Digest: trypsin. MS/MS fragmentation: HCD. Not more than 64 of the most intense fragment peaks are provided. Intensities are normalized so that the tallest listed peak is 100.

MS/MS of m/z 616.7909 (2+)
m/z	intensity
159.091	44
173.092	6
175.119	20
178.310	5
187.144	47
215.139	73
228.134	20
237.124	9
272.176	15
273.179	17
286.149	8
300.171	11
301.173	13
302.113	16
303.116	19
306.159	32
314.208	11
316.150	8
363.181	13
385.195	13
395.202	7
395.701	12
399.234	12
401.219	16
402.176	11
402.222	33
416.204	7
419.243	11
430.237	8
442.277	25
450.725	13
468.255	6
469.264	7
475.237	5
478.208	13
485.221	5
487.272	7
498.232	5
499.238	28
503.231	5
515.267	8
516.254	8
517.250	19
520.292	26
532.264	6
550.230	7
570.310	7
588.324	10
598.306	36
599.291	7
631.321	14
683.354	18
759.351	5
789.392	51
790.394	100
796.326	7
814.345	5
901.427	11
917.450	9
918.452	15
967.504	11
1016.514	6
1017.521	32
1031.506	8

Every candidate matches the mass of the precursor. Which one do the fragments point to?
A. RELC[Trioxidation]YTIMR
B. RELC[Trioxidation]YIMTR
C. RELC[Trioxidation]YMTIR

A. Per candidate, the matched b and y ions number 9 for A, 6 for B and 6 for C.

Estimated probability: 90%
Peak annotations:
y_2: 306.159
y_4: 520.292
y_1: 175.119
y_5: 683.354
b_3: 399.234
y_3: 419.243
b_2: 286.149
b_4: 550.230
b_6-H2O: 796.326
b_6: 814.345